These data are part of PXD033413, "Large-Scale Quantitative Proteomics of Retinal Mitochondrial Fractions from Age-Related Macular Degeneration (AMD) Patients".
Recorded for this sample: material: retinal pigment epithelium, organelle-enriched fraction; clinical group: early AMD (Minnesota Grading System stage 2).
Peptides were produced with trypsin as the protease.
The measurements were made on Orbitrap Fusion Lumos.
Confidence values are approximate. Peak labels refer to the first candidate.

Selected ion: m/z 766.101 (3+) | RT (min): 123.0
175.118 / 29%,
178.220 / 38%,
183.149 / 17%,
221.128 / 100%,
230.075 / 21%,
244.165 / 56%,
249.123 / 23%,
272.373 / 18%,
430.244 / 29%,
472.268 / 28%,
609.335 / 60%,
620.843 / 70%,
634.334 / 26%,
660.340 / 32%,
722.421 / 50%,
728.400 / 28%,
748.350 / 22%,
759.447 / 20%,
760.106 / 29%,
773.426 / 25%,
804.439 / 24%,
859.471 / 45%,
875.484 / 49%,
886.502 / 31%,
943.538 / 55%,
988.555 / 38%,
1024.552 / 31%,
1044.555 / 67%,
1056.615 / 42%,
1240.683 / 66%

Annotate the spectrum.
y1+ +R (175.118), y5+ (609.335), y6+ +I (722.421), y7+ +H (859.471), y7++ (430.244), y9+ +GQ (1044.555), y11+ +PV (1240.683), y11++ (620.843), y20+++ (728.400), b6+ (660.340), b7+ +I (773.426), b8+ +L (886.502), b9+ +G (943.538), b9++ (472.268), b10+ +L (1056.615), a2+ (183.149), precursor-H2O+++ (760.106)

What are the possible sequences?
LPSPQHILGLPVGQHIYLSAR - 0.99